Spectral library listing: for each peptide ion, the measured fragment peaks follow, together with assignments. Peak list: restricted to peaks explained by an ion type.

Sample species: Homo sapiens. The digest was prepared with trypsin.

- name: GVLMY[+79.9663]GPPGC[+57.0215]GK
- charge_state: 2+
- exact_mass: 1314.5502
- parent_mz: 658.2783
#1 270.182/10 (b3)
#2 432.096/12 (int MY[+79.9663]G)
#3 518.234/17 (y5)
#4 523.691/100 (y9++)
#5 580.234/64 (y10++)
#6 615.287/96 (y6)
#7 649.271/17 (prec-H2O++)
#8 672.312/70 (y7)
#9 701.270/14 (b6)
#10 915.347/14 (y8)
#11 1046.385/29 (y9)
#12 1047.386/38 (y9 isotope)
Est. probability: 90%